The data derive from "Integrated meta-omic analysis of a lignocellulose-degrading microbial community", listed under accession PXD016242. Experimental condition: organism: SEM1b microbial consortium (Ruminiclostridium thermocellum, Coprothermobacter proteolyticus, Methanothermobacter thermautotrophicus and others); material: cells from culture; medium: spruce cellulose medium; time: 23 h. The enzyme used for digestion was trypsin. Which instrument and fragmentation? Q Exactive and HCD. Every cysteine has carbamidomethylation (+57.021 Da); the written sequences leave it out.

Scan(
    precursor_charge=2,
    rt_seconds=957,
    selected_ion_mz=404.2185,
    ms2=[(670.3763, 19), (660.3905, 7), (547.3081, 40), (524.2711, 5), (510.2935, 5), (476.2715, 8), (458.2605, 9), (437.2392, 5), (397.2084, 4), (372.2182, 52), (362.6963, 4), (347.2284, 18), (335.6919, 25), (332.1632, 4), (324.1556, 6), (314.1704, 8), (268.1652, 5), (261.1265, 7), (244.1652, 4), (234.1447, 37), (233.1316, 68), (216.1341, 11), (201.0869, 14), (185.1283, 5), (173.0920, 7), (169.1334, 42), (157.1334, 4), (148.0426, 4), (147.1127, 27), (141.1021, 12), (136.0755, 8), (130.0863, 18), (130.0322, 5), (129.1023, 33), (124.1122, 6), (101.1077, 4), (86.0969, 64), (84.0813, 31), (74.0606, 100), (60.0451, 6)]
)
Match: M(ox)IAELSK
Confidence in the match: high
Modified residues: oxidation on M1; Molecular formula: C34H62N8O12S; Bonds covered: 6 of 6; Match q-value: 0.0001; Taxon: Acetivibrio thermocellus; Order not shown by the fragments: none
Peak labels: 147.1127 y1; 234.1447 y2; 347.2284 y3; 476.2715 y4; 547.3081 y5; 660.3905 y6; 261.1265 b2; 332.1632 b3; 129.1023 y1-H2O; 130.0863 y1-NH3; 216.1341 y2-H2O; 458.2605 y4-H2O; 268.1652 b3-CH4SO; 397.2084 b4-CH4SO; 510.2935 b5-CH4SO; 233.1316 a2; 372.2182 precursor-CH4SO++; 157.1334 IA-CO internal; 173.0920 AE-CO internal; 185.1283 IA internal; 201.0869 AE internal; 314.1704 IAE internal; 60.0451 immonium S; 84.0813 immonium K-NH3; 86.0969 immonium L/I; 101.1077 immonium K